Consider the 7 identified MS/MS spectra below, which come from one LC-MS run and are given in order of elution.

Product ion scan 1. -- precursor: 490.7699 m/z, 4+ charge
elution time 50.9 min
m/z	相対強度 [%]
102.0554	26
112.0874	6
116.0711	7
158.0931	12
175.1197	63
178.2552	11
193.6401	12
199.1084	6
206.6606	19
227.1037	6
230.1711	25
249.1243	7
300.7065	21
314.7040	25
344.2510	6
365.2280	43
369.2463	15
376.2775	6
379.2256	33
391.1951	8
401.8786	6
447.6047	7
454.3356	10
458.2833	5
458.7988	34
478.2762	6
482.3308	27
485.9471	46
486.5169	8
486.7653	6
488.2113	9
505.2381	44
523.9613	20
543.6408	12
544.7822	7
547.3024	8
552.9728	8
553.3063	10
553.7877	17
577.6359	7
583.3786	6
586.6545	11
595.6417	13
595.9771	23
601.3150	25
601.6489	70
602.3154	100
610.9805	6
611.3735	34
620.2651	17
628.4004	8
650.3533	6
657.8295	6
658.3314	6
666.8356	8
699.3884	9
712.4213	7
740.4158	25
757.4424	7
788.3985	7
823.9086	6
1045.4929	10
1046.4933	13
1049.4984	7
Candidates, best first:
  [+229.1629]-RIEEPEK[+229.1629]DNSER, very strong
Monoisotopic mass: 1959.0427 Da; Precursor mass error: +4.0 ppm; Matched intensity: 61%; Protein match: OmpA/MotB domain protein (Dhaf_4200, B8FTW5); Residues whose order the peaks leave open: I2-E3, E6-K7
Marked peaks: {"y(8)²⁺": 602.3154, "y(1)": 175.1197, "b(8)³⁺": 485.9471, "y(4)": 505.2381, "b(3)-NH3": 611.3735, "b(4)²⁺": 379.2256, "b(2)-NH3": 482.3308, "imm(E)": 102.0554, "intact tag": 230.1711, "b(4)-NH3": 740.4158, "b(3)²⁺": 314.7040, "b(9)³⁺": 523.9613, "y(5)": 620.2651, "y(7)²⁺": 553.7877, "b(1)²⁺": 193.6401, "y(1)-NH3": 158.0931, "b(10)³⁺ isotope": 553.3063, "y(4)-NH3": 488.2113, "internal-PEK[+229.1629]D": 699.3884, "y(9)²⁺": 666.8356, "precursor-NH3⁴⁺": 486.5169, "b(3)": 628.4004, "b(10)³⁺": 552.9728, "y(3)": 391.1951, "y(7)-H2O²⁺": 544.7822, "b(4)": 757.4424, "b(7)³⁺": 447.6047, "y(9)-H2O²⁺ isotope": 658.3314, "internal-EP": 227.1037, "imm(R-NH3)": 112.0874, "internal-EP-CO": 199.1084, "precursor-NH3⁴⁺ isotope": 486.7653, "y(9)-H2O²⁺": 657.8295, "y(8)³⁺": 401.8786}

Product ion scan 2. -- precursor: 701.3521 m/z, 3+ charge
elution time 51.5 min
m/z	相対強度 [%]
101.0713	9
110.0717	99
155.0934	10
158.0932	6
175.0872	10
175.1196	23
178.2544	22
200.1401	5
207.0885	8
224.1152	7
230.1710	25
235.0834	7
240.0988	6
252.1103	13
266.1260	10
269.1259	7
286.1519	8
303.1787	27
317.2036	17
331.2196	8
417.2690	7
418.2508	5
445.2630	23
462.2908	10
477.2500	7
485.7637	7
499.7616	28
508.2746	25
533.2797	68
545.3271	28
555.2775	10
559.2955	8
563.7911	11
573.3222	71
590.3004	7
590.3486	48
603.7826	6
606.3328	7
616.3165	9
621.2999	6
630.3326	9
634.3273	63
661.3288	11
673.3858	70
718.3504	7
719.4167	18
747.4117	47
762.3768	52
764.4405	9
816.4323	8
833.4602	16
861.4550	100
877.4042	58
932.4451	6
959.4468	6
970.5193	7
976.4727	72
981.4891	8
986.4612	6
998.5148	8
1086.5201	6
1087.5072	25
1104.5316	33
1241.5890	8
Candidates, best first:
  [+229.1629]-TSDTLNHQVDTTQEQR, very strong
Monoisotopic mass: 2101.0239 Da; Precursor mass error: +5.0 ppm; Matched intensity: 67%; Protein match: Flagellar M-ring protein (Dhaf_4150, B8FTR6); Residues whose order the peaks leave open: T12-E14
Marked peaks: {"b(6)": 861.4550, "imm(H)": 110.0717, "y(8)": 976.4727, "b(3)": 533.2797, "b(4)": 634.3273, "y(7)": 877.4042, "y(6)": 762.3768, "b(5)": 747.4117, "y(9)": 1104.5316, "b(7)²⁺": 499.7616, "y(2)": 303.1787, "intact tag": 230.1710, "y(9)-NH3": 1087.5072, "y(1)": 175.1196, "a(5)": 719.4167, "a(6)": 833.4602, "internal-NH": 252.1103, "y(5)": 661.3288, "b(8)²⁺": 563.7911, "b(8)-NH3²⁺": 555.2775, "internal-HQ": 266.1260, "b(4)-H2O": 616.3165, "imm(Q)": 101.0713, "y(10)": 1241.5890, "y(2)-NH3": 286.1519, "b(1)": 331.2196, "b(7)-NH3": 981.4891, "b(7)": 998.5148, "internal-NH-CO": 224.1152, "a(4)": 606.3328, "a(7)": 970.5193, "y(9)-H2O": 1086.5201, "y(1)-NH3": 158.0932, "y(8)-NH3": 959.4468, "y(10)²⁺": 621.2999, "b(2)": 418.2508}

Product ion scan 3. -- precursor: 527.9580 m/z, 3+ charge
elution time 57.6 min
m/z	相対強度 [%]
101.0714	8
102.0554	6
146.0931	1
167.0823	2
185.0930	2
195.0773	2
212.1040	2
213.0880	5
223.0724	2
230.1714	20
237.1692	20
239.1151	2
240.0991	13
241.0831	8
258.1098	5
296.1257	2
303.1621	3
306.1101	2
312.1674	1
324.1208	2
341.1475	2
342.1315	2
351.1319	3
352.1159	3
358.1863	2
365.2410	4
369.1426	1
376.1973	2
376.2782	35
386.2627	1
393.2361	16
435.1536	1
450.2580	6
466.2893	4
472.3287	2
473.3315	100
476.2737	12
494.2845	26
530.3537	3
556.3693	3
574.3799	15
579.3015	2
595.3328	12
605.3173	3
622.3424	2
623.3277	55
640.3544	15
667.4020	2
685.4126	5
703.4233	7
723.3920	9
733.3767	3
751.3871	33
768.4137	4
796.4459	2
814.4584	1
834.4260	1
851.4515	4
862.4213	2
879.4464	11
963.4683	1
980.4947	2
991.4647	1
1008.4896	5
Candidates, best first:
  [+229.1629]-YTEQQETPK[+229.1629], very strong
Monoisotopic mass: 1580.8452 Da; Precursor mass error: +4.4 ppm; Matched intensity: 83%; Protein match: ParB-like partition protein (Dhaf_4953, B8G0K9); Residues whose order the peaks leave open: none
Marked peaks: {"y(2)": 473.3315, "b(3)": 623.3277, "y(1)": 376.2782, "b(4)": 751.3871, "b(2)": 494.2845, "intact tag": 230.1714, "y(2)²⁺": 237.1692, "b(1)": 393.2361, "y(3)": 574.3799, "internal-EQ-H2O": 240.0991, "a(3)": 595.3328, "b(2)-H2O": 476.2737, "b(5)": 879.4464, "a(4)": 723.3920, "imm(Q)": 101.0714, "y(4)": 703.4233, "imm(E)": 102.0554, "y(4)-H2O": 685.4126, "b(6)": 1008.4896, "internal-EQ": 258.1098, "a(1)": 365.2410, "a(5)": 851.4515, "a(2)": 466.2893, "b(3)-H2O": 605.3173, "b(4)-H2O": 733.3767, "y(3)-H2O": 556.3693, "b(5)-NH3": 862.4213, "a(6)": 980.4947, "y(5)-NH3": 814.4584, "b(6)-NH3": 991.4647}

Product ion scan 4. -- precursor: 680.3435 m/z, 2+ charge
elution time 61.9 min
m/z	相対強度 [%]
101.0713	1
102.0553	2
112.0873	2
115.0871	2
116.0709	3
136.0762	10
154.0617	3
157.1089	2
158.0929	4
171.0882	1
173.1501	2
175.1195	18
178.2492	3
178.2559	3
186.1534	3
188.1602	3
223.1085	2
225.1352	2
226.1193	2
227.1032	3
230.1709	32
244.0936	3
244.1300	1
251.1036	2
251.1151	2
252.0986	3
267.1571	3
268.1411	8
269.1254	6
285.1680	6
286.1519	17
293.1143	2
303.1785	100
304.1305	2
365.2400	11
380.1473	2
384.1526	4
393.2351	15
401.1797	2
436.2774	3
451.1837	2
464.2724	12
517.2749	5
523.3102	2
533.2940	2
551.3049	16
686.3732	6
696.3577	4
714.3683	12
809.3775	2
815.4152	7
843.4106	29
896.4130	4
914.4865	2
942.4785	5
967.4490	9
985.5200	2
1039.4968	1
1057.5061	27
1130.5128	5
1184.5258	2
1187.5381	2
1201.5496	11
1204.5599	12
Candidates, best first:
  [+229.1629]-YASYEVDQR, very strong
Monoisotopic mass: 1358.6669 Da; Precursor mass error: +4.1 ppm; Matched intensity: 80%; Protein match: Fumarate reductase/succinate dehydrogenase flavoprotein domain protein (Dhaf_1103, B8FZT9); Residues whose order the peaks leave open: none
Marked peaks: {"y(2)": 303.1785, "intact tag": 230.1709, "b(5)": 843.4106, "b(7)": 1057.5061, "y(1)": 175.1195, "y(2)-NH3": 286.1519, "b(3)": 551.3049, "b(1)": 393.2351, "b(4)": 714.3683, "b(2)": 464.2724, "a(1)": 365.2400, "imm(Y)": 136.0762, "y(8)": 967.4490, "a(5)": 815.4152, "a(4)": 686.3732, "y(2)-H2O": 285.1680, "b(6)": 942.4785, "y(4)": 517.2749, "y(1)-NH3": 158.0929, "y(7)": 896.4130, "b(4)-H2O": 696.3577, "internal-DQ": 244.0936, "a(2)": 436.2774, "y(1)-H2O": 157.1089, "internal-SY-CO": 223.1085, "y(3)-NH3": 401.1797, "internal-SY": 251.1036, "b(3)-H2O": 533.2940, "internal-YE": 293.1143, "imm(R-NH3)": 112.0873, "imm(E)": 102.0553, "internal-ASYE": 451.1837, "a(3)": 523.3102, "internal-SYE": 380.1473, "y(6)": 809.3775, "a(6)": 914.4865, "b(7)-H2O": 1039.4968, "imm(Q)": 101.0713}

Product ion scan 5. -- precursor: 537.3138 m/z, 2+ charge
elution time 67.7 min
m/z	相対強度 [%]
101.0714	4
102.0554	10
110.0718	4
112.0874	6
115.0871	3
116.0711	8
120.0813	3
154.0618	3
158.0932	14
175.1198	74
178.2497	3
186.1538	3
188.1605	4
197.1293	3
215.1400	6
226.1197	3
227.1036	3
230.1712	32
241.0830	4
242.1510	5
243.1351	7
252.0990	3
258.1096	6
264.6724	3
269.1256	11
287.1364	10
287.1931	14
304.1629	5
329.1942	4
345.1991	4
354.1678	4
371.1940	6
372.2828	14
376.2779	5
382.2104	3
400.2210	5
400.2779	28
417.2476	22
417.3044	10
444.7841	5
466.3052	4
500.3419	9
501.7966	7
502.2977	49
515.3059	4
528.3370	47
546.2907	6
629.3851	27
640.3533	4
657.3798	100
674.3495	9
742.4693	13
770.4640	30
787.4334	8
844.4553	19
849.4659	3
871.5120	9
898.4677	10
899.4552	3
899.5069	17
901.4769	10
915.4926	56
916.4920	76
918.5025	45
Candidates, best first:
  [+229.1629]-GLQELER, very strong
Monoisotopic mass: 1072.6080 Da; Precursor mass error: +4.7 ppm; Matched intensity: 59%; Protein match: DUF1015 domain-containing protein (Dhaf_4577, B8FWT0); Residues whose order the peaks leave open: none
Marked peaks: {"b(4)": 657.3798, "y(1)": 175.1198, "b(3)": 528.3370, "intact tag": 230.1712, "b(5)": 770.4640, "b(2)": 400.2779, "a(4)": 629.3851, "y(3)": 417.2476, "b(6)": 899.5069, "b(1)": 287.1931, "a(2)": 372.2828, "y(1)-NH3": 158.0932, "a(5)": 742.4693, "y(2)-NH3": 287.1364, "imm(E)": 102.0554, "y(5)": 674.3495, "a(6)": 871.5120, "a(3)": 500.3419, "y(6)": 787.4334, "internal-EL": 243.1351, "internal-EL-CO": 215.1400, "imm(R-NH3)": 112.0874, "internal-QE": 258.1096, "internal-LQE": 371.1940, "y(4)": 546.2907, "y(3)-NH3": 400.2210, "y(2)": 304.1629, "internal-LQ": 242.1510, "b(4)-NH3": 640.3533, "imm(Q)": 101.0714}

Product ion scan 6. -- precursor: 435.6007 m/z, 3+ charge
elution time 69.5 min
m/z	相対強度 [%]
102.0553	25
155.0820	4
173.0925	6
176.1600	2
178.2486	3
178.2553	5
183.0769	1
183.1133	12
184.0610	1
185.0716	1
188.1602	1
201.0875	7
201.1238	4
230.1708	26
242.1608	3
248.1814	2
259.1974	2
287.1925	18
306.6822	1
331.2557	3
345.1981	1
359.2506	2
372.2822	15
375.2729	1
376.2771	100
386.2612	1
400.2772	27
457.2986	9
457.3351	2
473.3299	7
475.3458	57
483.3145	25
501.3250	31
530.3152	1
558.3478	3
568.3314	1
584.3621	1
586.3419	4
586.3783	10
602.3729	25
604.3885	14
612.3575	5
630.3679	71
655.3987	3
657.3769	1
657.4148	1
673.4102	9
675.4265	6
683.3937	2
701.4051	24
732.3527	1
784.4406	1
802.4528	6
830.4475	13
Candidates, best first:
  [+229.1629]-GLTEAEVK[+229.1629], very strong
Monoisotopic mass: 1303.7753 Da; Precursor mass error: +3.8 ppm; Matched intensity: 88%; Protein match: Dihydroorotase (pyrC, B8FT12); Residues whose order the peaks leave open: none
Marked peaks: {"y(1)": 376.2771, "b(4)": 630.3679, "y(2)": 475.3458, "b(3)": 501.3250, "b(2)": 400.2772, "intact tag": 230.1708, "a(4)": 602.3729, "imm(E)": 102.0553, "b(3)-H2O": 483.3145, "b(5)": 701.4051, "b(1)": 287.1925, "a(2)": 372.2822, "y(3)": 604.3885, "b(6)": 830.4475, "y(3)-H2O": 586.3783, "a(5)": 673.4102, "internal-EA": 201.0875, "a(3)": 473.3299, "internal-EA-CO": 173.0925, "a(6)": 802.4528, "y(4)": 675.4265, "b(4)-H2O": 612.3575, "a(1)": 259.1974, "b(5)-H2O": 683.3937, "y(1)-NH3": 359.2506, "y(2)-H2O": 457.3351, "y(4)-H2O": 657.4148, "internal-EA-H2O": 183.0769}

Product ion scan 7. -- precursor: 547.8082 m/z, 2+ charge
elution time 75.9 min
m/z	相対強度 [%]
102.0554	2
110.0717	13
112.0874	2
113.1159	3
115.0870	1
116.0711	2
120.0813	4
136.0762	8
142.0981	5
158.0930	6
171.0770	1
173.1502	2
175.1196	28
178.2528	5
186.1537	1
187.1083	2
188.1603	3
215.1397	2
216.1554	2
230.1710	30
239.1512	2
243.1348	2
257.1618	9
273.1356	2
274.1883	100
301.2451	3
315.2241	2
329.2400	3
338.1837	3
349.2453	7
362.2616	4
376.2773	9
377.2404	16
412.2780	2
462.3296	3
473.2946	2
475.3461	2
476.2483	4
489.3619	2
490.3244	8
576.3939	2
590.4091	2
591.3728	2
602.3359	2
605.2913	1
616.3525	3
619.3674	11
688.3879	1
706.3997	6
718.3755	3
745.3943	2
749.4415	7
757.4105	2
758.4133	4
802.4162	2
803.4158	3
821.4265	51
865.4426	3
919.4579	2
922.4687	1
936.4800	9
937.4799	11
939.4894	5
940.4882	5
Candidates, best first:
  [+229.1629]-FLESDVR, very strong
Monoisotopic mass: 1093.5971 Da; Precursor mass error: +4.4 ppm; Matched intensity: 67%; Protein match: DNA gyrase subunit A (gyrA, B8FXX1); Residues whose order the peaks leave open: none
Marked peaks: {"y(2)": 274.1883, "b(5)": 821.4265, "intact tag": 230.1710, "y(1)": 175.1196, "b(1)": 377.2404, "b(3)": 619.3674, "y(2)-NH3": 257.1618, "b(2)": 490.3244, "a(1)": 349.2453, "y(1)-NH3": 158.0930, "b(4)": 706.3997, "imm(F)": 120.0813, "y(4)": 476.2483, "b(5)-H2O": 803.4158, "y(6)": 718.3755, "a(2)": 462.3296, "imm(E)": 102.0554, "a(3)": 591.3728, "imm(R-NH3)": 112.0874, "internal-LE": 243.1348, "internal-LE-CO": 215.1397, "y(5)": 605.2913, "b(4)-H2O": 688.3879}

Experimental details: Sampled organism(s): Desulfitobacterium hafniense DCB-2. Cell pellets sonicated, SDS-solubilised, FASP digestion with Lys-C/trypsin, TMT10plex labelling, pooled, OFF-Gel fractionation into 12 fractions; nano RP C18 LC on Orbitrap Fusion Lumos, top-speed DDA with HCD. Sample details: strain: DCB-2; material: cells; extract: OFF-Gel peptide fraction; fraction: 02. Digest: trypsin. The peptide ions were fragmented by HCD; the mass spectrometer was Orbitrap Fusion Lumos.